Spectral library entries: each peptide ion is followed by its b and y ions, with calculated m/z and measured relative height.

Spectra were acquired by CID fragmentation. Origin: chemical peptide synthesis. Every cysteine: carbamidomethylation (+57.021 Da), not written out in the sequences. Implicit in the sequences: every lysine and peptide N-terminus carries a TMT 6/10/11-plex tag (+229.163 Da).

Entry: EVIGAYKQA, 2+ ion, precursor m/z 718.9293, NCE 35
359.213	50	b1
458.281	64	b2
571.365	57	b3
575.371	20	y3
610.376	80	b7^2
628.387	21	b4
674.405	100	b8^2
699.424	24	b5
738.435	24	y4
809.472	17	y5
862.487	13	b6
866.493	88	y6
979.577	54	y7
1078.646	33	y8
1219.745	2	b7

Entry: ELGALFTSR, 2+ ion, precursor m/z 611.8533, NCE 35
175.119	5	y1
262.151	3	y2
312.179	1	y5^2
347.698	1	y6^2
359.213	52	b1
363.199	6	y3
376.208	16	y7^2
472.297	31	b2
510.267	16	y4
529.318	43	b3
600.355	56	b4
623.351	23	y5
694.388	15	y6
713.440	100	b5
751.410	61	y7
860.508	56	b6
864.494	74	y8
961.556	23	b7
1048.588	15	b8

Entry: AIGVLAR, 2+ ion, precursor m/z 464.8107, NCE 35
175.119	44	y1
229.658	29	y4^2
246.156	3	y2
301.207	29	b1
359.240	4	y3
414.291	20	b2
458.309	3	y4
471.313	19	b3
515.330	33	y5
570.381	85	b4
628.414	42	y6
683.465	100	b5
754.502	70	b6

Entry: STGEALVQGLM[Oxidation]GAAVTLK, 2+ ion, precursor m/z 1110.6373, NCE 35
376.276	27	y1
418.250	3	b2
475.271	3	b3
489.360	17	y2
590.407	43	y3
603.360	2	y10^2
604.314	34	b4
675.351	38	b5
689.476	19	y4
716.923	3	y12^2
760.513	38	y5
788.435	62	b6
808.984	1	y14^2
831.550	8	y6
887.504	100	b7
888.572	59	y7
902.016	2	y16^2
952.540	1	y17^2
1015.562	70	b8
1035.607	26	y8
1072.584	20	b9
1148.691	6	y9
1185.668	33	b10
1205.713	43	y10
1332.703	16	b11
1333.771	48	y11
1389.724	5	b12
1432.839	35	y12
1460.762	12	b13
1531.799	14	b14
1545.924	17	y13
1616.961	13	y14
1630.867	28	b15
1731.915	11	b16
1746.003	4	y15
1803.025	4	y16
1844.999	12	b17
1904.072	3	y17

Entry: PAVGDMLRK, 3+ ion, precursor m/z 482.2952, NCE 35
376.276	9	y1
388.754	100	y4^2
398.260	4	b2
446.268	2	y5^2
474.779	2	y6^2
497.328	3	b3
524.313	2	y7^2
535.305	4	b8^2
554.350	2	b4
559.831	3	y8^2
645.461	36	y3
669.377	41	b5
800.417	4	b6

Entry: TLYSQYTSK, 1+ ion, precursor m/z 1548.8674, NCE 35
444.302	2	b2
463.308	8	y2
564.355	31	y3
607.365	38	b3
694.397	19	b4
727.419	48	y4
822.456	83	b5
855.477	21	y5
942.509	74	y6
985.519	100	b6
1086.567	76	b7
1105.573	65	y7
1173.599	50	b8
1218.657	70	y8

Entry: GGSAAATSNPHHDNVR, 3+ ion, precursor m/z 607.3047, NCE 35
175.119	4	y1
252.132	2	y4^2
274.187	11	y2
287.192	5	b1
320.662	10	y5^2
388.230	44	y3
389.191	46	y6^2
431.245	3	b3
437.718	100	y7^2
494.739	3	y8^2
502.282	10	b4
503.257	44	y4
538.255	13	y9^2
573.319	62	b5
588.779	84	y10^2
590.799	48	b11^2
624.297	4	y11^2
640.316	89	y5
644.357	47	b6
659.328	21	b12^2
695.335	10	y13^2
716.842	92	b13^2
738.851	2	y14^2
745.404	24	b7
767.361	5	y15^2
773.863	18	b14^2
777.375	26	y6
823.398	20	b15^2
832.436	38	b8
874.428	79	y7
946.479	58	b9
988.471	7	y8
1043.532	2	b10
1075.503	5	y9
1176.550	4	y10

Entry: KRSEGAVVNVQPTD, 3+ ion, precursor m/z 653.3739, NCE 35
332.145	10	y3
593.869	1	b7^2
643.403	2	b8^2
700.425	4	b9^2
749.959	11	b10^2
813.988	100	b11^2

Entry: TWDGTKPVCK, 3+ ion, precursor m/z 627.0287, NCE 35
188.642	2	y1^2
331.218	14	b1
366.717	4	y4^2
376.276	16	y1
517.297	18	b2
536.306	28	y2
545.346	28	y5^2
574.329	100	b6^2
595.870	16	y6^2
632.324	54	b3
635.375	4	y3
672.390	18	b8^2
681.894	18	y8^2
689.346	45	b4
732.428	88	y4
752.405	12	b9^2
774.934	35	y9^2
790.393	5	b5
1089.685	9	y5
1147.651	3	b6

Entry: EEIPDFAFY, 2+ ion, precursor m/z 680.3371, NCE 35
329.150	29	y2
400.187	6	y3
547.255	3	y4
601.339	31	b3
662.282	7	y5
759.335	27	y6
813.419	4	b5
960.488	16	b6
1031.525	100	b7
1178.593	6	b8

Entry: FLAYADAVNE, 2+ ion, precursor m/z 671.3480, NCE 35
262.103	32	y2
361.172	6	y3
377.239	2	b1
432.209	3	y4
490.323	3	b2
547.236	8	y5
561.360	18	b3
618.273	13	y6
724.423	15	b4
781.336	8	y7
795.460	15	b5
852.373	2	y8
910.487	18	b6
981.524	49	b7
1080.593	100	b8
1194.636	6	b9

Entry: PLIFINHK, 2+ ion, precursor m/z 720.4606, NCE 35
327.223	2	b1
376.276	51	y1
440.307	58	b2
444.269	2	y5^2
500.811	2	y6^2
513.335	37	y2
532.826	8	b7^2
553.391	70	b3
627.378	49	y3
700.460	52	b4
740.462	36	y4
813.544	35	b5
887.530	100	y5
927.586	34	b6
1000.614	35	y6
1064.645	31	b7
1113.698	7	y7

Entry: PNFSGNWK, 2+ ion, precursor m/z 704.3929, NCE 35
376.276	59	y1
441.266	34	b2
562.355	39	y2
588.334	54	b3
675.366	51	b4
676.398	31	y3
732.388	17	b5
733.419	60	y4
820.451	100	y5
846.431	45	b6
967.520	45	y6
1032.510	41	b7
1081.563	28	y7

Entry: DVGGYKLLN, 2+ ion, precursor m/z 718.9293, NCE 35
345.197	22	b1
444.266	10	b2
501.287	5	b3
539.818	30	b6^2
558.308	5	b4
596.361	61	b7^2
652.903	100	b8^2
721.372	1	b5
879.550	3	y5
936.572	5	y6
993.593	16	y7
1092.661	14	y8